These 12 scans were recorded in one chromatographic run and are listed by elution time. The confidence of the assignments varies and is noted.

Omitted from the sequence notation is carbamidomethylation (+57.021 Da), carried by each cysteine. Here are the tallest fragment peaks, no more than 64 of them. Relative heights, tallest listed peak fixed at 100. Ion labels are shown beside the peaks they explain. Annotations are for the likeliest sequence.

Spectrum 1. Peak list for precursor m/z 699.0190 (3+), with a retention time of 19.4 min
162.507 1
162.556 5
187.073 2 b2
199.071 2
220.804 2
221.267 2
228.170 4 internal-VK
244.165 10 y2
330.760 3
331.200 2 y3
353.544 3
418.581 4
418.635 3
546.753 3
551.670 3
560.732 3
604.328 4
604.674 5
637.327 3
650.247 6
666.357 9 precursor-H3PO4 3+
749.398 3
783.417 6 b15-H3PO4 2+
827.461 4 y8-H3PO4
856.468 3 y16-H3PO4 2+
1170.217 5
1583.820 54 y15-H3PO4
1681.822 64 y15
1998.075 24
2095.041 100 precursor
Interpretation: ADVKPQTNSTKNS(ph)IVTSPK
Posterior probability: 0.55
Alternative assignments: ADVKPQTNS(ph)TKNSIVTSPK - 0.10; ADVKPQTNSTKNSIVT(ph)SPK - 0.05; ADVKPQTNST(ph)KNSIVTSPK - 0.05

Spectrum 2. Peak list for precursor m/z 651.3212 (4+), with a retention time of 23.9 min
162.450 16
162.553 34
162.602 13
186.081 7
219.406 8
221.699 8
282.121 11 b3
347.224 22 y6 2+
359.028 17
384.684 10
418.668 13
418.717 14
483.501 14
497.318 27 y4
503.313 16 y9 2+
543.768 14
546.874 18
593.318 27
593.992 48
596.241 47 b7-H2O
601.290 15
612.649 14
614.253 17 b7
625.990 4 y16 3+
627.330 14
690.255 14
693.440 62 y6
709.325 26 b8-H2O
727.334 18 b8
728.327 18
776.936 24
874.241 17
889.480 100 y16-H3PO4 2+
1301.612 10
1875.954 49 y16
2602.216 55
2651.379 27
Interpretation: SGHGSSTLPESFDS(ph)KPSKPVPKPR
Posterior probability: 0.45
Alternative assignments: SGHGSSTLPES(ph)FDSKPSKPVPKPR - 0.40

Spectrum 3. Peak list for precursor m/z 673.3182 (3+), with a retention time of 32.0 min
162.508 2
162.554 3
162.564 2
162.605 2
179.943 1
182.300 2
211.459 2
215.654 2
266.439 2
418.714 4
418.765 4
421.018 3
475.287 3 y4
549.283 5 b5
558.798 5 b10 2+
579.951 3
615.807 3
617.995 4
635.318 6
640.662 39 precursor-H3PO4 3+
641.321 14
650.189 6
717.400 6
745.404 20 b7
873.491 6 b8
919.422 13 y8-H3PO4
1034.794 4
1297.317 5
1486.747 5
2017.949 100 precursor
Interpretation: AASRYPVKQDS(ph)MESQLK
Posterior probability: 0.80
Alternative assignments: AASRYPVKQDSMES(ph)QLK - 0.10

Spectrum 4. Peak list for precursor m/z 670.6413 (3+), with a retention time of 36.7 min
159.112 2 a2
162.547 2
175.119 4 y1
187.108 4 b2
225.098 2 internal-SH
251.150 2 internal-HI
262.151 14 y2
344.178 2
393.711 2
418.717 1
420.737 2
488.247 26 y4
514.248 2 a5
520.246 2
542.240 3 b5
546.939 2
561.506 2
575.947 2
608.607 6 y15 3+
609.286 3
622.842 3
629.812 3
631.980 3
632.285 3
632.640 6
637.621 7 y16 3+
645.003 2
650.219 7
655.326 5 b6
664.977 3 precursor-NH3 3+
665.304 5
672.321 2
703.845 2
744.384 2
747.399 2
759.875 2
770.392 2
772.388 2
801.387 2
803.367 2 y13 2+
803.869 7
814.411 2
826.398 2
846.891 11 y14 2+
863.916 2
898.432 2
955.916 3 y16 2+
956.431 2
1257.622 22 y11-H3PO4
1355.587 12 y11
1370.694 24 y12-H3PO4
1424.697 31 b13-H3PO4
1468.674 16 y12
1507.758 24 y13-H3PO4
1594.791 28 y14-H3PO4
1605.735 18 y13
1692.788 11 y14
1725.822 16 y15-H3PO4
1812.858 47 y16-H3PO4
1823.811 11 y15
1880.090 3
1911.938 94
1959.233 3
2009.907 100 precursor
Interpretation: VSMSHITTLRDNS(ph)PESR
Posterior probability: 0.90
Alternative assignments: nothing close
Calculated monoisotopic mass: 2008.9038 Da | Mass error: -0.8 ppm

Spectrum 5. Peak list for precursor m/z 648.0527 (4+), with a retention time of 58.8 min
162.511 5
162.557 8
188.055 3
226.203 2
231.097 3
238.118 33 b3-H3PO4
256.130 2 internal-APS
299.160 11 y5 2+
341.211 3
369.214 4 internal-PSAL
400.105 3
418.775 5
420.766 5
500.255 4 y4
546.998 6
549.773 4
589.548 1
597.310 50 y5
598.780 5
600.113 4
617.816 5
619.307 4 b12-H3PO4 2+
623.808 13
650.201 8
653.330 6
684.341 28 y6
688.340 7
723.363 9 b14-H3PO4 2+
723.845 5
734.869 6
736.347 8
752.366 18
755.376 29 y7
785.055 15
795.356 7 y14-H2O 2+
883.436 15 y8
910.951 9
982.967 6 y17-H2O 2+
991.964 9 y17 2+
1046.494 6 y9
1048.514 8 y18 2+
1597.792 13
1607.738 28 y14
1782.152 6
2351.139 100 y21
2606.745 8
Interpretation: S(ph)APSALYLVHTDHAYQASPTHSR
Posterior probability: 0.50
Alternative assignments: SAPS(ph)ALYLVHTDHAYQASPTHSR - 0.35; SAPSALYLVHT(ph)DHAYQASPTHSR - 0.15

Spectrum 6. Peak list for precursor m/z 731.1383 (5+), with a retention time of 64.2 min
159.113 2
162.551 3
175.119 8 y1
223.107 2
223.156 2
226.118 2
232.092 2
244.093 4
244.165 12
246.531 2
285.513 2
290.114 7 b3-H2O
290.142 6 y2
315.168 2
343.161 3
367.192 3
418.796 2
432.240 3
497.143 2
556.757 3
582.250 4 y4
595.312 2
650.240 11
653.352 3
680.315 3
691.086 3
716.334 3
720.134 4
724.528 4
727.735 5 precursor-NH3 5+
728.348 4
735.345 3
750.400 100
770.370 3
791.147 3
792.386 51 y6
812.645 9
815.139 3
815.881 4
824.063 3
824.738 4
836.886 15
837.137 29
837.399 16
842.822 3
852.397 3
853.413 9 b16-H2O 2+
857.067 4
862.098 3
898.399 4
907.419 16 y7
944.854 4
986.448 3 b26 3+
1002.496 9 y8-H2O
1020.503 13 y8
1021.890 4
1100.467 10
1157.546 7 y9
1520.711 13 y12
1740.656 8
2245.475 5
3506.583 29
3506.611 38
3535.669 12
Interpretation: GSYSSQHSHLGSELRPLQS(ph)PEHHIDPIYEDR
Posterior probability: 0.35
Alternative assignments: GS(ph)YSSQHSHLGSELRPLQSPEHHIDPIYEDR - 0.15; GSYSSQHS(ph)HLGSELRPLQSPEHHIDPIYEDR - 0.10; GSYSS(ph)QHSHLGSELRPLQSPEHHIDPIYEDR - 0.10

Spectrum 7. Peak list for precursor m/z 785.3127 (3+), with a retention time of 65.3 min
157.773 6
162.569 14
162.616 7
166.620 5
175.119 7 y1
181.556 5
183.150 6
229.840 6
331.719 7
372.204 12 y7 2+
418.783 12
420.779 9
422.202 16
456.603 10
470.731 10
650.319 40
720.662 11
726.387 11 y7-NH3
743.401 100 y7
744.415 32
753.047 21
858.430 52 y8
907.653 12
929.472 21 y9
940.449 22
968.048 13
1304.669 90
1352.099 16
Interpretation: KAEDEMS(ph)GTTS(ph)QADPIDATAR
Posterior probability: 0.20
Alternative assignments: KAEDEMS(ph)GTT(ph)SQADPIDATAR - 0.10; KAEDEMSGTT(ph)S(ph)QADPIDATAR - 0.10; KAEDEMSGT(ph)TS(ph)QADPIDATAR - 0.10

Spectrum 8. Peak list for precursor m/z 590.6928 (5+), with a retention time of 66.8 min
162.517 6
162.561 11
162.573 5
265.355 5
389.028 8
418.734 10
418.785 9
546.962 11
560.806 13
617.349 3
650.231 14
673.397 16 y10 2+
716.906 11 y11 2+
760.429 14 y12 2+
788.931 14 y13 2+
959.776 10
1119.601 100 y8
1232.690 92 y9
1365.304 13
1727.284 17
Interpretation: RAS(ph)PVSHSTPGSEGSSLLWVDKYRPR
Posterior probability: 0.35
Alternative assignments: RASPVS(ph)HSTPGSEGSSLLWVDKYRPR - 0.10; RASPVSHST(ph)PGSEGSSLLWVDKYRPR - 0.10; RASPVSHS(ph)TPGSEGSSLLWVDKYRPR - 0.05

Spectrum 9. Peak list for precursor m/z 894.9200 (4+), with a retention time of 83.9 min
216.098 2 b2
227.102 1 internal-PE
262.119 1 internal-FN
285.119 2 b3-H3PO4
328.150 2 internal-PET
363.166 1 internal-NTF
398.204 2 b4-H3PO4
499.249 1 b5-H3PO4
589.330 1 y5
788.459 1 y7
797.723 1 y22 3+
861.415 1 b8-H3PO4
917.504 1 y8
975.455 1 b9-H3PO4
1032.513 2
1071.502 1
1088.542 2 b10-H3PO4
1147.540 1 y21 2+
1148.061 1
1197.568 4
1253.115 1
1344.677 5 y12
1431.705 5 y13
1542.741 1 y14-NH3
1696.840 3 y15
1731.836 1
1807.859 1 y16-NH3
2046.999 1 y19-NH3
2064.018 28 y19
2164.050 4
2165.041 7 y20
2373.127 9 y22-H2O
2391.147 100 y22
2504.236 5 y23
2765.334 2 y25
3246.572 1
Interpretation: SQS(ph)LTNTFNIPETPAAQHQSPSQDEAKAETIR
Posterior probability: 0.70
Alternative assignments: SQSLT(ph)NTFNIPETPAAQHQSPSQDEAKAETIR - 0.10; SQSLTNT(ph)FNIPETPAAQHQSPSQDEAKAETIR - 0.10

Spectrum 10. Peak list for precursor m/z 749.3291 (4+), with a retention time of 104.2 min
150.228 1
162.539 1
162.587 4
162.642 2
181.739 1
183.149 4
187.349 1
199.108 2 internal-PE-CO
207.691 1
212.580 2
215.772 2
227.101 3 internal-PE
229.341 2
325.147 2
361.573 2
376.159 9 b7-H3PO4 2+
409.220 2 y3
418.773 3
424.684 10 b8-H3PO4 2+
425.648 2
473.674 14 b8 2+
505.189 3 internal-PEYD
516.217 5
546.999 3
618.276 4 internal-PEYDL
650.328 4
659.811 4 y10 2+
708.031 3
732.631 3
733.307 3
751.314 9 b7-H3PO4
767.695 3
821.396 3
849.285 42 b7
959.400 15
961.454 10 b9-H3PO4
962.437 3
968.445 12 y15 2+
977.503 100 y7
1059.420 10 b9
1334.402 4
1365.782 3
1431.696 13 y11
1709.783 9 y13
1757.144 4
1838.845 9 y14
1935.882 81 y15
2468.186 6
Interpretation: RS(ph)SAHDDPIPEYDLPEDPRWEFSR
Posterior probability: 0.50
Alternative assignments: RSS(ph)AHDDPIPEYDLPEDPRWEFSR - 0.40

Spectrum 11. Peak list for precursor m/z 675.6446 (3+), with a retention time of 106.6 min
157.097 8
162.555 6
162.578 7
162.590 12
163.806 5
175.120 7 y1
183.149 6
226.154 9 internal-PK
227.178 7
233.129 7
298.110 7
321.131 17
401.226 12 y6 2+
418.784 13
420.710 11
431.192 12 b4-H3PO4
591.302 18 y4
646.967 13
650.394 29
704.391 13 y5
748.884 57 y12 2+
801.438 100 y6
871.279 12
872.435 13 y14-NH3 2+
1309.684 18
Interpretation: S(ph)PYTPDEPKEPIWVMR
Posterior probability: 0.65
Alternative assignments: SPYT(ph)PDEPKEPIWVMR - 0.25

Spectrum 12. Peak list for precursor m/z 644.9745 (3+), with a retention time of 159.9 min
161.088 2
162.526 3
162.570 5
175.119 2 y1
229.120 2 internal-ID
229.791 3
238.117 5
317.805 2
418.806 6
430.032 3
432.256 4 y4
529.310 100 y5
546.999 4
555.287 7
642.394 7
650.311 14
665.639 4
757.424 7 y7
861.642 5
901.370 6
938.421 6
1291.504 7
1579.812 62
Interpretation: KGTLLIDS(ph)S(ph)TIDPAVSR
Posterior probability: 0.25
Alternative assignments: KGTLLIDS(ph)ST(ph)IDPAVSR - 0.15; KGT(ph)LLIDS(ph)STIDPAVSR - 0.15; KGT(ph)LLIDSS(ph)TIDPAVSR - 0.10

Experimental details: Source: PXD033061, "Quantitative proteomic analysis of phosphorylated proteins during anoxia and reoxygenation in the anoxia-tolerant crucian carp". Organism: Carassius carassius. The sample: material: brain; extract: phosphopeptides (TiO2 enrichment). Peptides were generated by digestion with trypsin. Instrument of acquisition: Q Exactive.